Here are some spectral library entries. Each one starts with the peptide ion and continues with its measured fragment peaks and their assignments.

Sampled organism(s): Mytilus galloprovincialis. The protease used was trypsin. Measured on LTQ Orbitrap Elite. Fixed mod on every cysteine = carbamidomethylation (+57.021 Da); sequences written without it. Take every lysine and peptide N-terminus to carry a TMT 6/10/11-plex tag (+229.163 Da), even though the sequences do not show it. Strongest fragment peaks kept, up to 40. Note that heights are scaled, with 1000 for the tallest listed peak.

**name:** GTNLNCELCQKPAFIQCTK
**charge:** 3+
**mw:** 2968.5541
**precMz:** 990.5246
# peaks
[1993.716,83]
[1775.593,85]
[1757.359,85]
[1710.909,79]
[1687.609,83]
[1656.872,76]
[1601.610,80]
[1592.772,108]
[1552.554,66]
[1514.959,66]
[1436.669,149]
[1430.835,67]
[1419.653,126] b10
[1407.196,67]
[1402.506,64]
[1399.182,64]
[1357.354,63]
[1291.600,138] b9
[1216.404,79]
[1211.122,80]
[1193.658,775] y8
[1131.566,142] b8
[1025.561,158] y6
[1018.479,148] b7
[986.598,59]
[922.783,67]
[878.497,93] y5
[785.663,66]
[765.418,146] y4
[729.409,112] b5
[637.355,146] y3
[502.284,166] b3
[376.277,60] y1
[375.171,62]
[261.269,726]
[257.255,500]
[255.261,626]
[253.242,700]
[251.248,1000]
[230.171,460] intact tag
Estimated probability: 99%